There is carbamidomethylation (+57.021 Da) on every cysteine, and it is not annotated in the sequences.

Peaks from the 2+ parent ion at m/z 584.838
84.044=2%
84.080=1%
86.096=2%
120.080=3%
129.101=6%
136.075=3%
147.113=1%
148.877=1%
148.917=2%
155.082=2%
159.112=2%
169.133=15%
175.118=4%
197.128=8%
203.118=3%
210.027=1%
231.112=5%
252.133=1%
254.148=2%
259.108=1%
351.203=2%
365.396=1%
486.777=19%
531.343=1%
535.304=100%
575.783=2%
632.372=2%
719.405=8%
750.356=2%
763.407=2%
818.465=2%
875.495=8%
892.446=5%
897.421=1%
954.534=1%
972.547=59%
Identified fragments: y1 +R = 175.118, y6 = 632.372, y7 +S = 719.405, y8 +V = 818.465, y9 +G = 875.495, y10 +P = 972.547, y10++ = 486.777, y11++ +P = 535.304, b2 +VP = 197.128, b4 +PG = 351.203, y10-H2O = 954.534, a2 = 169.133, int PG = 155.082, int PPG = 252.133, int PGV = 254.148, immonium L/I = 86.096
Proposed peptide: VPPGVSSGSILR (prob. 99%)
PTMs: none
Molecular formula: C51H89N15O16
Monoisotopic mass: 1167.6612 Da
Matched intensity: 84%
Backbone bonds with an ion: 7 of 11
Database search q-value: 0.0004
Residues the ladder does not order: S7-L11

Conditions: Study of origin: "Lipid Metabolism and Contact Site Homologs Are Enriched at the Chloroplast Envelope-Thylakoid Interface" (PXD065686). This one is from Lathyrus oleraceus. The sample: material: chloroplast membrane fraction; extract: sucrose gradient membrane fraction, in-gel tryptic digest. The peptides come from proteins digested with trypsin. Which instrument? Orbitrap Eclipse.